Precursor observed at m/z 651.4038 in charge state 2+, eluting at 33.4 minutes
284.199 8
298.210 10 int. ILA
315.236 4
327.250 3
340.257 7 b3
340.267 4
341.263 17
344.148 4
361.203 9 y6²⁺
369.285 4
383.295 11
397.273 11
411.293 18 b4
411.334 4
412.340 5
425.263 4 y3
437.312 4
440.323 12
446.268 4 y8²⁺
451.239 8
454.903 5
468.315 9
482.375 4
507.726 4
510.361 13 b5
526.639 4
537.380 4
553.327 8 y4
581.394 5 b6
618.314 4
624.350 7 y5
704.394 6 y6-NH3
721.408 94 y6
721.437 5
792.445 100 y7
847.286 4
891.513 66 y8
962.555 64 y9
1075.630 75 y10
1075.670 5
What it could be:
- LILAVAPAQHLR (99%)
Mods: none; Formula: C60H104N18O14; Calculated monoisotopic mass: 1300.7979 Da; Source protein: Glycerol-3-phosphate dehydrogenase [NAD(P)+] (gpsA, P58141); Location: 75-86; Species: Caulobacter vibrioides; Neutral mass: 1300.793 Da; Termini: one end was not made by the enzyme; Residues whose order the peaks leave open: H10-R12

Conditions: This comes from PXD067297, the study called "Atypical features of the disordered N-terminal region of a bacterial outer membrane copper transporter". Sample source (organism): Caulobacter vibrioides NA1000. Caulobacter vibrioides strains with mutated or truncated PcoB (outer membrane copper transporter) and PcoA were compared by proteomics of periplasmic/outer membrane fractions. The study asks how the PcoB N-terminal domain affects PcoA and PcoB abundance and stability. Sample details: strain: NA1000; medium: PYE. Digested with trypsin. The measurements were made on timsTOF Pro.